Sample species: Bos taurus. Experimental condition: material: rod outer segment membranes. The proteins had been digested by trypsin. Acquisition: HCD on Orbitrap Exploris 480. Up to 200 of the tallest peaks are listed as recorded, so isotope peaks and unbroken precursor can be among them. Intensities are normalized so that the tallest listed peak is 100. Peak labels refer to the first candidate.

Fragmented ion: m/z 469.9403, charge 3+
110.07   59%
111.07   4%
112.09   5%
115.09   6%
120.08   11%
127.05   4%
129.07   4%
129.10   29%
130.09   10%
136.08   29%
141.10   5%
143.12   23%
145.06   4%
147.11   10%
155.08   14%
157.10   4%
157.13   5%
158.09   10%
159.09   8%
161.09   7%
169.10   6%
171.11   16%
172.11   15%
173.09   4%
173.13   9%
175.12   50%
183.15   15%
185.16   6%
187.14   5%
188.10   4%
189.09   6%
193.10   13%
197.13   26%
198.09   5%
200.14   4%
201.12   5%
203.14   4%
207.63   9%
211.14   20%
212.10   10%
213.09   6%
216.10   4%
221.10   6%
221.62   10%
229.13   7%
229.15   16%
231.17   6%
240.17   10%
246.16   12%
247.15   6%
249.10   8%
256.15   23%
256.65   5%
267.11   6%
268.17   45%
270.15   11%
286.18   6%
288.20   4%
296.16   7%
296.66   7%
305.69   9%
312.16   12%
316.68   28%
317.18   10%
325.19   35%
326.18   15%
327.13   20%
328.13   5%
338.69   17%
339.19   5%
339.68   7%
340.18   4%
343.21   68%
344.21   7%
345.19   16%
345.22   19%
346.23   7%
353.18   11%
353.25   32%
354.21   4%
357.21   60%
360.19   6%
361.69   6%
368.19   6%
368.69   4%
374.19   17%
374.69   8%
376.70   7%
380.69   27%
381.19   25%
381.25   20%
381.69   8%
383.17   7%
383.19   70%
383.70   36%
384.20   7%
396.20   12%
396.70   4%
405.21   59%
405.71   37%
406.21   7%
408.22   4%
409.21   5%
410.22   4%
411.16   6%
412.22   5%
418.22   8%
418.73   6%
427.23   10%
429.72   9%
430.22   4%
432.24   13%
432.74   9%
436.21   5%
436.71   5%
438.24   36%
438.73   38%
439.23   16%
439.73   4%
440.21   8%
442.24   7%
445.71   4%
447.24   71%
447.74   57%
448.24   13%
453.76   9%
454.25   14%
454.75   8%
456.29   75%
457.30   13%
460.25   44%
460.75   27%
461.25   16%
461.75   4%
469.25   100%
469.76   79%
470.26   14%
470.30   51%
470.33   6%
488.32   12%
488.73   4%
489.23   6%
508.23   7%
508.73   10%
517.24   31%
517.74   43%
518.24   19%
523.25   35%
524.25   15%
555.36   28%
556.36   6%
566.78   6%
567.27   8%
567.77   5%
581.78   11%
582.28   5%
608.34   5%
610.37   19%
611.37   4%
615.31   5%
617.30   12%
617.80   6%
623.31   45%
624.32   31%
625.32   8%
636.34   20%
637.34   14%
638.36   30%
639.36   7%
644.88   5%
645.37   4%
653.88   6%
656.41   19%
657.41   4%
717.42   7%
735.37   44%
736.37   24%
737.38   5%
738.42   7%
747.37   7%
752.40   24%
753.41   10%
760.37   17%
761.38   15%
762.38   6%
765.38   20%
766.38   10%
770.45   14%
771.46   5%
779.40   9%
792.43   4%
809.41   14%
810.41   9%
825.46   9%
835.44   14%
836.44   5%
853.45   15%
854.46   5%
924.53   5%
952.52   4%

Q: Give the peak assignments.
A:
y1+ +R 175.12
y2+ +A 246.16
y3+ +P 343.21
y3++ 172.11
y4+ +L 456.29
y5+ +V 555.36
y6+ +T 656.41
y7+ +N 770.45
y11++ 610.37
y12++ +S 653.88
b2+ +TS 189.09
b3+ +R 345.19
b4+ +P 442.24
b4++ 221.62
b5++ +P 270.15
b6+ +V 638.36
b7+ +N 752.40
b7++ 376.70
b8+ +T 853.45
b8++ 427.23
b9+ +V 952.52
y1-NH3+ 158.09
y2-NH3+ 229.13
y3-NH3+ 326.18
y12-H2O++ 644.88
b7-NH3+ 735.37
b7-NH3++ 368.19
b8-H2O+ 835.44
b8-H2O++ 418.22
b12-H2O++ 608.34
a2+ 161.09
a8+ 825.46
a9+ 924.53
int(VLPA) 381.25
int(PPVN) 408.22
int(PVNT) 412.22
imm(R-NH3) 112.09
y3+ isotope 344.21
b7-NH3++ isotope 368.69
b8-H2O++ isotope 418.73
y4+ isotope 457.30
y5+ isotope 556.36
b6+ isotope 639.36
y12-H2O++ isotope 645.37
y6+ isotope 657.41
b7-NH3+ isotope 736.37
b7-NH3+ 2nd isotope 737.38
y7+ isotope 771.46
b8-H2O+ isotope 836.44
b8+ isotope 854.46

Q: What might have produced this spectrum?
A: TSRPPVNTVLPAR [0.99]

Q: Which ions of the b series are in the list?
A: b2, b3, b4, b5, b6, b7, b8 and b9.

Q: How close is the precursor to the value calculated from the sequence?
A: The deviation from the calculated m/z of 469.9404 is -0.2 ppm.

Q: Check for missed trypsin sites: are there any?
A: No missed cleavages.

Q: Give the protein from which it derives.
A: RPE-retinal G protein-coupled receptor (RGR, P47803), residues 206 to 218.